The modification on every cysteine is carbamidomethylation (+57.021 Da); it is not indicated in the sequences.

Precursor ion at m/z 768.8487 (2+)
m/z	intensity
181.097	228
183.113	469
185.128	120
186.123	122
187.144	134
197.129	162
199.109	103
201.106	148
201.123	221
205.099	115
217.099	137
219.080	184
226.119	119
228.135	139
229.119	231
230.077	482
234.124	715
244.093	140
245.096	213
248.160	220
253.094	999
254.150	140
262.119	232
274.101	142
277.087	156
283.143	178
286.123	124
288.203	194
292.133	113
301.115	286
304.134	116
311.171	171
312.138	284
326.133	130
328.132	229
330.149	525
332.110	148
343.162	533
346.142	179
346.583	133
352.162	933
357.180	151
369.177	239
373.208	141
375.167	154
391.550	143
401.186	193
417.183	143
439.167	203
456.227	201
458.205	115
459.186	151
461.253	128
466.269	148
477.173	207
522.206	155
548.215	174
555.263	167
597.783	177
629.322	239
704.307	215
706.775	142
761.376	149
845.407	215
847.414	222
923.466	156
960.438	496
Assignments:
y2 248.160
y4 466.269
y5 629.322
y7 845.407
y8 960.438
b2 228.135
b3 343.162
b3-NH3 326.133
Assignment: INDAYDSEYFATK - fair, 80% / something else - speculative, 20%
Precursor neutral mass: 1535.683 Da

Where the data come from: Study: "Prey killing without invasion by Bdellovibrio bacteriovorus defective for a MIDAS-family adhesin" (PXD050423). Proteomics of empty E. coli prey bdelloplasts left after predation by a Bdellovibrio bacteriovorus mutant lacking the MIDAS adhesin gene bd0875. The aim was to show that predator proteins secreted during failed invasion remain in the dead prey. A single enriched sample was analysed. Sample conditions: organism: Escherichia coli prey with Bdellovibrio bacteriovorus predator; strain: B. bacteriovorus HD100 Δbd0875 on E. coli S17-1; material: empty bdelloplasts enriched by Percoll gradient; genotype: predator deletion of bd0875 (MIDAS adhesin). Protease: trypsin. Fragmentation was carried out by HCD, with Q Exactive as the instrument.